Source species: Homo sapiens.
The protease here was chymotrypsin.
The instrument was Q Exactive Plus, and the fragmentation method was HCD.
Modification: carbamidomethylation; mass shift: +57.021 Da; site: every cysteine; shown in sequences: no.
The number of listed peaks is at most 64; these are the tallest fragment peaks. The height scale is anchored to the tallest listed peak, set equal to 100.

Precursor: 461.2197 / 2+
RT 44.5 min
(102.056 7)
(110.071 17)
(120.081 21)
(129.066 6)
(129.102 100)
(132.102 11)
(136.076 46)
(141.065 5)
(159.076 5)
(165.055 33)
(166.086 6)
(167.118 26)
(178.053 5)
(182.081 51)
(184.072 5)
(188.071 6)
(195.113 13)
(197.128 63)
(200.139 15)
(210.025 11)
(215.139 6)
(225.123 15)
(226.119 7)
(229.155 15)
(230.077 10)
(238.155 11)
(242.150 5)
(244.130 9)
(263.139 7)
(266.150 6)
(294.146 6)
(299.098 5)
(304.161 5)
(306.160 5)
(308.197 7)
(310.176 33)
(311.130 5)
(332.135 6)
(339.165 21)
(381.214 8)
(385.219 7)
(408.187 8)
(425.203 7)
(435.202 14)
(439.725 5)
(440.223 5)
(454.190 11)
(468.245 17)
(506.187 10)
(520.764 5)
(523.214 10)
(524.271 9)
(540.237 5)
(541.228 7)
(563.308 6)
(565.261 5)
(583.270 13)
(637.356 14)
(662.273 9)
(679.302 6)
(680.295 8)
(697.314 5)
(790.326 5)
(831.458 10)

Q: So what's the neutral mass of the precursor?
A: Taking the proton mass 1.00728 off the m/z and then multiplying by 2 gives 920.425 Da.

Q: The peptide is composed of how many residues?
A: It has 8 residues.

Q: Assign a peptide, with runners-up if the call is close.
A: (-17.03)-QLNDSAKY
Confidence: 99%

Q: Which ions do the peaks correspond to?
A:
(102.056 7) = unknown
(110.071 17) = unknown
(120.081 21) = unknown
(129.066 6) = unknown
(129.102 100) = unknown
(132.102 11) = unknown
(136.076 46) = imm Y
(141.065 5) = unknown
(159.076 5) = unknown
(165.055 33) = unknown
(166.086 6) = unknown
(167.118 26) = unknown
(178.053 5) = unknown
(182.081 51) = y1
(184.072 5) = unknown
(188.071 6) = unknown
(195.113 13) = unknown
(197.128 63) = a2
(200.139 15) = unknown
(210.025 11) = unknown
(215.139 6) = unknown
(225.123 15) = b2
(226.119 7) = unknown
(229.155 15) = unknown
(230.077 10) = unknown
(238.155 11) = unknown
(242.150 5) = unknown
(244.130 9) = unknown
(263.139 7) = unknown
(266.150 6) = unknown
(294.146 6) = unknown
(299.098 5) = unknown
(304.161 5) = unknown
(306.160 5) = unknown
(308.197 7) = unknown
(310.176 33) = y2
(311.130 5) = unknown
(332.135 6) = unknown
(339.165 21) = b3
(381.214 8) = y3
(385.219 7) = unknown
(408.187 8) = unknown
(425.203 7) = unknown
(435.202 14) = unknown
(439.725 5) = unknown
(440.223 5) = unknown
(454.190 11) = b4
(468.245 17) = y4
(506.187 10) = unknown
(520.764 5) = unknown
(523.214 10) = b5-18
(524.271 9) = unknown
(540.237 5) = unknown
(541.228 7) = b5
(563.308 6) = unknown
(565.261 5) = y5-18
(583.270 13) = y5
(637.356 14) = unknown
(662.273 9) = unknown
(679.302 6) = y6-18
(680.295 8) = y6-17
(697.314 5) = y6
(790.326 5) = unknown
(831.458 10) = unknown

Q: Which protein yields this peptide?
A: Guanine nucleotide-binding protein G(o) subunit alpha (GNAO1, P09471), residues 148 to 155.

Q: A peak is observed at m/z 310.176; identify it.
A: At m/z 310.176: y2, corresponding to the last 2 residues (KY), charge 1+.

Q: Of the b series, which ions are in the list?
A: b2, b3, b4 and b5.

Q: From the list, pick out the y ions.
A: y1, y2, y3, y4, y5 and y6.